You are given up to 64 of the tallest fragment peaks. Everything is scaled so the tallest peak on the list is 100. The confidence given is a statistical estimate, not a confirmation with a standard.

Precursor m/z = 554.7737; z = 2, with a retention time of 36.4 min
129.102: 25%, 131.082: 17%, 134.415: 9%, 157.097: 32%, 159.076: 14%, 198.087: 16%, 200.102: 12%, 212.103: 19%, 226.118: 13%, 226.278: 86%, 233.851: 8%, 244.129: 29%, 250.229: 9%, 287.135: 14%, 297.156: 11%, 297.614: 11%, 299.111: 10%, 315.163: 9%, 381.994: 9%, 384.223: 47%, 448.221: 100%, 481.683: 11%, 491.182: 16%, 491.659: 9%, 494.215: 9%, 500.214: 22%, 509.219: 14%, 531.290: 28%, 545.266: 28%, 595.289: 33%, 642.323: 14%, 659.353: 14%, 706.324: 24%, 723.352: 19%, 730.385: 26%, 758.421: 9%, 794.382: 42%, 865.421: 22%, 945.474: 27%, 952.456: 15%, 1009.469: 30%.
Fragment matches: {"448.221": "y4", "595.289": "y5", "723.352": "y6", "794.382": "y7", "865.421": "y8", "952.456": "y9", "1009.469": "y10", "157.097": "b2", "244.129": "b3", "315.163": "b4", "384.223": "y4-CH4SO", "531.290": "y5-CH4SO", "659.353": "y6-CH4SO", "706.324": "y6-NH3", "730.385": "y7-CH4SO", "945.474": "y10-CH4SO", "226.118": "b3-H2O", "297.156": "b4-H2O", "129.102": "a2", "131.082": "internal-SA-CO", "159.076": "internal-SA", "200.102": "internal-AQ", "287.135": "internal-GSAA"}
Candidates: {"VGSAAQFPGM(+15.99)K": "99%"}
Modified residues: oxidation on M10; Molecular formula: C48H77N13O15S; Monoisotopic mass: 1107.5383 Da; Bonds covered: 7 of 10; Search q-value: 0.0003; Observed mass: 1107.533 Da

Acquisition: Species in the dataset: Synechocystis sp. PCC 6803 and Chlamydomonas reinhardtii. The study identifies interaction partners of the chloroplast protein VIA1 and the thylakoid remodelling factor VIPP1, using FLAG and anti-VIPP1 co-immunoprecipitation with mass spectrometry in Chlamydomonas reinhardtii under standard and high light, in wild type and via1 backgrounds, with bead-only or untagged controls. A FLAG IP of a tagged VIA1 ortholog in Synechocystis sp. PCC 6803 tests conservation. Recorded for this sample: extract: co-immunoprecipitation eluate, in-gel trypsin digest. The enzyme used for digestion was trypsin. Precursors were fragmented using HCD.